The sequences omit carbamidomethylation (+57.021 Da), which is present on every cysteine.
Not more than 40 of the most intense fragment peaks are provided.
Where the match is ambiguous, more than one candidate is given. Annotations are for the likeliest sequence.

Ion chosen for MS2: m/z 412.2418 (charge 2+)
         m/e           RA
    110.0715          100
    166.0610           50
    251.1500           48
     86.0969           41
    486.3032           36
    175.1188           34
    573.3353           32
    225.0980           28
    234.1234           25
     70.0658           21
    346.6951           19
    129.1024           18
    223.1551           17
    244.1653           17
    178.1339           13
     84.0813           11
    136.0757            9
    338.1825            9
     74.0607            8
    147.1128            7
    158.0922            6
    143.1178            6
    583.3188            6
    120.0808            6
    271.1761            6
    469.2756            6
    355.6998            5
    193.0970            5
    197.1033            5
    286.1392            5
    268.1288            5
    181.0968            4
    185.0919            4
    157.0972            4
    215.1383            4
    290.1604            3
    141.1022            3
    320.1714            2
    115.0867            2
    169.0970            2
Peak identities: 175.1188: y(1); 486.3032: y(4); 573.3353: y(5); 355.6998: y(6)²⁺; 251.1500: b(2); 338.1825: b(3); 158.0922: y(1)-NH3; 271.1761: y(2)-NH3; 469.2756: y(4)-NH3; 346.6951: y(6)-H2O²⁺; 320.1714: b(3)-H2O; 223.1551: a(2); 157.0972: int(SP-CO); 185.0919: int(SP); 197.1033: int(HS-CO); 215.1383: int(TL); 225.0980: int(HS); 268.1288: int(SPT-H2O); 286.1392: int(SPT); 70.0658: Imm-P; 74.0607: Imm-T; 86.0969: Imm-L/I; 110.0715: Imm-H
Ranking:
  IHSPTLR [0.95]
Molecular formula: C36H62N12O10 | Matched intensity: 70% | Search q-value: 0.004 | Specificity: one end was not made by the enzyme | Residues whose order the peaks leave open: P4-L6

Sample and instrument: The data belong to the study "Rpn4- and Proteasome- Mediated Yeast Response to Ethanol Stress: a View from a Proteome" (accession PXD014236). Source species: Saccharomyces cerevisiae. Cleaved with trypsin. Measured on Q Exactive HF.